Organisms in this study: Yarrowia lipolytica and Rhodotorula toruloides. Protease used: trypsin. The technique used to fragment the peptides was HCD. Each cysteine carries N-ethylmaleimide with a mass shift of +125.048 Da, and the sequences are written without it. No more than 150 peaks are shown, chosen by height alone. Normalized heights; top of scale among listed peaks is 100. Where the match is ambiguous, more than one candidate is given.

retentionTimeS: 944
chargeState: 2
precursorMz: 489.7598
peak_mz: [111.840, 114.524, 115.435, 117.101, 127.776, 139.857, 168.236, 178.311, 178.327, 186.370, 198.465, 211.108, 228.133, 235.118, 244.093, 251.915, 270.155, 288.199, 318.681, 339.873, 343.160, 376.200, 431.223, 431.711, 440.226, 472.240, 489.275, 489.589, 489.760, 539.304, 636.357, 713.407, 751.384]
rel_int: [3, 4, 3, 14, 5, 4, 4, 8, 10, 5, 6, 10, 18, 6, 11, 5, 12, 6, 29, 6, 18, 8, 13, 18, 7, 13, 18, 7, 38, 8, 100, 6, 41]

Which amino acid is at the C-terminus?
Residue: arginine (R).

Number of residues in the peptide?
8 amino acid residues.

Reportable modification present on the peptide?
None.

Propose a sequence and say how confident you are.
VQDPHNLR
Chance of being right: 0.98

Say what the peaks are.
211.108 b2-NH3, 228.133 b2, 235.118 internal PH, 244.093 internal QD, 270.155 y4++, 288.199 y2, 318.681 y5++, 343.160 b3, 376.200 y6++, 431.223 y7-H2O++, 431.711 y7-NH3++, 440.226 y7++, 489.760 precursor++, 539.304 y4, 636.357 y5, 751.384 y6

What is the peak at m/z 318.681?
m/z 318.681: y5++, the last 5 residues (PHNLR), charge 2+.

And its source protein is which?
Fumarylacetoacetate hydrolase family protein (Rt10032_c08g3720, A0A511KH54, Rhodotorula toruloides), residues 143 to 150 (not unique: other genes encoding it, 3).

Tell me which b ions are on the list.
b2 and b3.

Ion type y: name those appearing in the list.
y2, y4, y5, y6 and y7.